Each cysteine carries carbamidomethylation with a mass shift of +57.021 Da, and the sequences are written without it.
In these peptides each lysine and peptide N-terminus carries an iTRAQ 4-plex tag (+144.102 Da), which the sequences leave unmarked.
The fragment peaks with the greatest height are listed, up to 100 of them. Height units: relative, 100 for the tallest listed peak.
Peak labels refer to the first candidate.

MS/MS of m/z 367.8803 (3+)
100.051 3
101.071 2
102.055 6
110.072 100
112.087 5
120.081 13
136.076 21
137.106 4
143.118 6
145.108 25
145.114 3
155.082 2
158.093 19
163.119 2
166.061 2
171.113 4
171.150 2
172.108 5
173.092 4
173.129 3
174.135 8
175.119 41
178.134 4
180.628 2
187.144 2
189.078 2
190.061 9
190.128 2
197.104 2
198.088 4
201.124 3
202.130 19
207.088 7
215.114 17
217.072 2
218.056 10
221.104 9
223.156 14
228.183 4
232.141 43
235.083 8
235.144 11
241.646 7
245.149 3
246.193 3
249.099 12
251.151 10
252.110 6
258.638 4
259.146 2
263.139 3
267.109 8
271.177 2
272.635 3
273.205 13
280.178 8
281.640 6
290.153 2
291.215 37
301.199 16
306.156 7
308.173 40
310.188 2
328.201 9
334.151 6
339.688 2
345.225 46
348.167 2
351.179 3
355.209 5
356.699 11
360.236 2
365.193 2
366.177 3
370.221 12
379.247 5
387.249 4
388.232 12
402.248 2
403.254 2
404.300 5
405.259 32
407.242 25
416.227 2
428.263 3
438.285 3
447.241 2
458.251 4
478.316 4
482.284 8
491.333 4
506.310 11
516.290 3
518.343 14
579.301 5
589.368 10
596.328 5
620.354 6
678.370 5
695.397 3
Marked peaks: 175.119 is y1 | 232.141 is y2 | 345.225 is y3 | 482.284 is y4 | 241.646 is y4^2 | 596.328 is y5 | 695.397 is y6 | 308.173 is b1 | 407.242 is b2 | 506.310 is b3 | 620.354 is b4 | 158.093 is y1-17 | 215.114 is y2-17 | 328.201 is y3-17 | 579.301 is y5-17 | 290.153 is y5-17^2 | 678.370 is y6-17 | 339.688 is y6-17^2 | 280.178 is a1 | 379.247 is a2 | 478.316 is a3 | 143.118 is internal-LG-28 | 171.113 is internal-LG | 223.156 is internal-HL-28 | 251.151 is internal-HL | 252.110 is internal-NH | 351.179 is internal-VNH | 365.193 is internal-NHL | 110.072 is immonium H | 112.087 is immonium R-17 | 136.076 is immonium Y | 145.108 is tag ion
Plausible peptides:
  YVVNHLGR (99%)
Theoretical neutral mass: 1100.6213 Da | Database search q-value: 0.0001 | Protein match: NADH dehydrogenase [ubiquinone] 1 alpha subcomplex subunit 9, mitochondrial (Ndufa9, Q9DC69) | Protein positions: 68-75 | Measured neutral mass: 1100.619 Da

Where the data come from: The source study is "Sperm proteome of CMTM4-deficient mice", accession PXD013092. Sample source (organism): Mus musculus. Sample conditions: material: sperm; itraq mix: Cmtm4 knockout and wild type. Digestion protease: trypsin. Data were collected on Q Exactive.